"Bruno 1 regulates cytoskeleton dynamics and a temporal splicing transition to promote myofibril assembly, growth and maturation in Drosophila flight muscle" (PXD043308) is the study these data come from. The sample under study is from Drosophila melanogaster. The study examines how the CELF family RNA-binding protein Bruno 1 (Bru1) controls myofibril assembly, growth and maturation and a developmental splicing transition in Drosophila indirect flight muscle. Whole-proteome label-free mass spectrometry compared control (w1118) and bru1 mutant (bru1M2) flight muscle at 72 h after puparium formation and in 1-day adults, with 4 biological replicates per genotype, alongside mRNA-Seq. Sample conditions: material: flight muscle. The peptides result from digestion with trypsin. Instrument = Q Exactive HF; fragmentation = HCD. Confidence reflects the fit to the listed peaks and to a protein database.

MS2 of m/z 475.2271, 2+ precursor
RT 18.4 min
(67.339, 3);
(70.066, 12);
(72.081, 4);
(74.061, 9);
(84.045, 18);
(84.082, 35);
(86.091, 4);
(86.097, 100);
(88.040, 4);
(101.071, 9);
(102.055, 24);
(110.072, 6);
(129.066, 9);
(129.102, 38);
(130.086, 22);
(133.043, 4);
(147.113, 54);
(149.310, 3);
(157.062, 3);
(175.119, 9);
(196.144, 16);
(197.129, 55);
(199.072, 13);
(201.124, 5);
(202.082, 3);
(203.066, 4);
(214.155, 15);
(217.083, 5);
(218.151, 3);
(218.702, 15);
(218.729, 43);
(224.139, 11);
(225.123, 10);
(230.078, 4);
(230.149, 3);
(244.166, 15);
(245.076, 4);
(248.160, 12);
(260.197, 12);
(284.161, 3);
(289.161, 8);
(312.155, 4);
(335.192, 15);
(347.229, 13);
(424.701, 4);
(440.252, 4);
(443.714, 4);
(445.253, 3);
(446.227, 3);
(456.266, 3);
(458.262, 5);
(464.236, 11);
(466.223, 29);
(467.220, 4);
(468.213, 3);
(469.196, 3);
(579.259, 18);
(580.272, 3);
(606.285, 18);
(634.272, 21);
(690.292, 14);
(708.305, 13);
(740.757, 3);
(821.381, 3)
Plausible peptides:
- QLEDESTK (0.99)
Error: -0.4 ppm
Matched intensity: 60%
Backbone bonds with an ion: 7 of 7
Organism: Drosophila melanogaster
Measured neutral mass: 948.440 Da
Annotated peaks:
| m/z | ion |
|---|---|
| 74.061 | immonium T |
| 84.045 | immonium E-18 |
| 84.082 | immonium K-17 |
| 86.097 | immonium L/I |
| 88.040 | immonium D |
| 101.071 | a1 |
| 102.055 | immonium E |
| 129.102 | y1-18 |
| 130.086 | y1-17 |
| 147.113 | y1 |
| 199.072 | internal ES-18 |
| 214.155 | a2 |
| 217.083 | internal ES |
| 224.139 | b2-18 |
| 225.123 | b2-17 |
| 230.149 | y2-18 |
| 245.076 | internal ED |
| 248.160 | y2 |
| 335.192 | y3 |
| 446.227 | y4-18 |
| 464.236 | y4 |
| 466.223 | parent-18^2 |
| 468.213 | b4-18 |
| 469.196 | b4-17 |
| 579.259 | y5 |
| 690.292 | y6-18 |
| 708.305 | y6 |
| 821.381 | y7 |